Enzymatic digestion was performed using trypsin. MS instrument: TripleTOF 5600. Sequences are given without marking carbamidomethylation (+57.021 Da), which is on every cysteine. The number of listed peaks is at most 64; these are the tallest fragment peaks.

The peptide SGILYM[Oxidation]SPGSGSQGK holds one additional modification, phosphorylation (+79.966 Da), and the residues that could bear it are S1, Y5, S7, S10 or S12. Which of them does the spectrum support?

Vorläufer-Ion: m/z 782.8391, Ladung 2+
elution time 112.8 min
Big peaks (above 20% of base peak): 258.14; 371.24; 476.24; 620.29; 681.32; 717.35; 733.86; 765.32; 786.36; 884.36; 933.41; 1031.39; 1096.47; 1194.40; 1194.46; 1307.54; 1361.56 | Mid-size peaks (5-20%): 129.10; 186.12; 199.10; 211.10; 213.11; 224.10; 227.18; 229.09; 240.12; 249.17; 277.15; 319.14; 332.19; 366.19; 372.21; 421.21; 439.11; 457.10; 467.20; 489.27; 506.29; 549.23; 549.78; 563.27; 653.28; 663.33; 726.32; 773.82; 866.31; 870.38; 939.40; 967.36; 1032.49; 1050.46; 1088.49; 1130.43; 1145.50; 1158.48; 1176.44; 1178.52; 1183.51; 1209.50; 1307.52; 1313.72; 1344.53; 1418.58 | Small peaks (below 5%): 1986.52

The modified residue is S7: SGILYM[Oxidation]S[Phospho]PGSGSQGK. Looking at b6 at 681.32, y9 at 884.36 and y10 at 1031.39, the match is with S7, not with Y5. When tested against y6 at 563.27, y7 at 620.29 and y8 at 717.35, the placement at S7 holds and the placement at S10 does not. The modification must be on S7, not on S12, to fit y5 at 476.24, y7 at 620.29 and y8 at 717.35.

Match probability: 0.99
Annotation: 129.10 (y1-H2O) | 186.12 (y2-H2O) | 258.14 (b3) | 277.15 (internal LY) | 332.19 (y3) | 371.24 (b4) | 467.20 (y10-H3PO4++) | 476.24 (y5) | 563.27 (y6) | 620.29 (y7) | 681.32 (b6) | 717.35 (y8) | 733.86 (precursor-H3PO4++) | 773.82 (precursor-H2O++) | 786.36 (y9-H3PO4) | 884.36 (y9) | 933.41 (y10-H3PO4) | 1031.39 (y10) | 1096.47 (y11-H3PO4) | 1176.44 (y11-H2O) | 1194.46 (y11) | 1307.54 (y12) | 1344.53 (b13-NH3) | 1361.56 (b13) | 1418.58 (b14)